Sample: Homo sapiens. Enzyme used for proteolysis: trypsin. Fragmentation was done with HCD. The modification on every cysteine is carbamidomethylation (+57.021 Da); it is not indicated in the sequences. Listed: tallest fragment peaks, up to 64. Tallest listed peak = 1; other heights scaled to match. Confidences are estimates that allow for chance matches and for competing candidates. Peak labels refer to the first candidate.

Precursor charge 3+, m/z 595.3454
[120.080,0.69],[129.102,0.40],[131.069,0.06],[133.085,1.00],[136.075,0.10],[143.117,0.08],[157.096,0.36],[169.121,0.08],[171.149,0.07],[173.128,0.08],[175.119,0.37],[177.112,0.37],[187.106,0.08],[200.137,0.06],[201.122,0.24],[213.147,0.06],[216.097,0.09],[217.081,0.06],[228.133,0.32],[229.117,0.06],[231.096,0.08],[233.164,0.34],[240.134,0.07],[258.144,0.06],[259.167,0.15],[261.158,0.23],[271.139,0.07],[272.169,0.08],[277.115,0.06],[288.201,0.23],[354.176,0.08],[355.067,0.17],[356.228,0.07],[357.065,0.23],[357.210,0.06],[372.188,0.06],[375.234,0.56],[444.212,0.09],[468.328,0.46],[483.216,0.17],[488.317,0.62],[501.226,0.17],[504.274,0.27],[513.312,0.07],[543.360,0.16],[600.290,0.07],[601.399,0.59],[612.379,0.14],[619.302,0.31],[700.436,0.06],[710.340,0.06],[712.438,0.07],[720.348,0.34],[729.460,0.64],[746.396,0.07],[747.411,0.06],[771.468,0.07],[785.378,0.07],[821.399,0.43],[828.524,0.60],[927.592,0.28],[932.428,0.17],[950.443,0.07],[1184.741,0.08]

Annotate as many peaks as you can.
{"175.12": "y1 +R", "288.20": "y2 +I", "375.23": "y3 +S", "488.32": "y4 +L", "601.40": "y5 +L", "729.46": "y6 +Q", "828.52": "y7 +V", "927.59": "y8 +V", "1184.74": "y11 +ASV", "157.10": "b1 +[Carbamyl]-L", "271.14": "b2 +N", "372.19": "b3 +T", "501.23": "b4 +E", "600.29": "b5 +V", "712.44": "y6-NH3", "356.23": "y6-H2O++", "354.18": "b3-H2O", "483.22": "b4-H2O", "129.10": "a1", "173.13": "LS-CO internal", "187.11": "SV internal", "200.14": "VQ-CO internal", "201.12": "LS internal", "216.10": "NT internal", "228.13": "VQ internal", "229.12": "EV internal", "231.10": "TE internal", "240.13": "VAS-H2O internal", "258.14": "VAS internal", "357.21": "VASV internal"}

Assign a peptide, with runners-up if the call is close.
[Carbamyl]-LNTEVASVVVQLLSIR [near certain]

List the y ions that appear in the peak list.
y1, y2, y3, y4, y5, y6, y7, y8 and y11.

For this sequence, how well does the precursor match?
The calculated value is m/z 595.3474, and the resulting error is -3.3 ppm.